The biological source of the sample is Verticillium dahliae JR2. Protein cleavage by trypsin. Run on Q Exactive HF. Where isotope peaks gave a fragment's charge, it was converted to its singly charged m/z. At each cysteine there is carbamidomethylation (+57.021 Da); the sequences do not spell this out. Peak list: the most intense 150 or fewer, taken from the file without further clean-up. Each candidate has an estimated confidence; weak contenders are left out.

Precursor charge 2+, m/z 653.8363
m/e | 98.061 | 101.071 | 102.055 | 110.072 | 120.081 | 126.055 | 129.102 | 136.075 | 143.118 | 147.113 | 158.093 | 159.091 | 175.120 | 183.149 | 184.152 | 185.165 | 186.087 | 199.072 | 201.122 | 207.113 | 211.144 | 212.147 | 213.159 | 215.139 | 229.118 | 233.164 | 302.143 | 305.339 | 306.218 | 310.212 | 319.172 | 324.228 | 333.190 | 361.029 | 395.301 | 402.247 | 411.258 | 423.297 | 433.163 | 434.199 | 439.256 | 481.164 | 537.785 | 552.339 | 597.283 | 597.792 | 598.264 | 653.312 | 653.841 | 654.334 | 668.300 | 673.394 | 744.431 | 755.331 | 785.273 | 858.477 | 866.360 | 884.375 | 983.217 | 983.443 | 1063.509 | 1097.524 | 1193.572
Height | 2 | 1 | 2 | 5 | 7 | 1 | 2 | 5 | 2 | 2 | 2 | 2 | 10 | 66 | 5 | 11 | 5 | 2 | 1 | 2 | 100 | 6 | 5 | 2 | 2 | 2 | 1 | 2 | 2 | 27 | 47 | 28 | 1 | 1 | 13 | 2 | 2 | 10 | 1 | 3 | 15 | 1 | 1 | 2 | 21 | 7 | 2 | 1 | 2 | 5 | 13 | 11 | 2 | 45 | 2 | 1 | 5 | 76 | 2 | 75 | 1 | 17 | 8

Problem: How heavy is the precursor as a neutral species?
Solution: 1305.658 Da, from (m/z − 1.00728) × 2.

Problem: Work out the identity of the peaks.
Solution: 211.144: b2, 884.375: y8, 983.443: y9, 183.149: a2, 319.172: y3, 755.331: y7, 324.228: b3, 310.212: internal-PLV, 439.256: internal-PLVE, 395.301: a4, 668.300: y6, 185.165: internal-LV-CO, 175.120: y1, 423.297: b4, 1193.572: y11, 212.147: b2 13C, 866.360: y8-H2O, 184.152: a2 13C, 213.159: internal-LV, 136.075: imm(Y), 434.199: y4, 102.055: imm(E), 306.218: b3-H2O, 552.339: b5, 229.118: internal-VE, 158.093: y1-NH3, 302.143: y3-NH3, 201.122: internal-VE-CO

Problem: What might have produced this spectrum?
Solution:
1) LPLVESAYDGSR	almost certain

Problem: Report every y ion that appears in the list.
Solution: y1, y3, y4, y6, y7, y8, y9 and y11.

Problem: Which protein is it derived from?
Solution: Importin N-terminal domain-containing protein (VDGE_05382, A0A444RU04), residues 714 to 725 (not unique: other genes encoding it, 1).

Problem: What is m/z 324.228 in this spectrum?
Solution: The peak at m/z 324.228 is the ion b3, which here means the first 3 residues (LPL), charge 1+.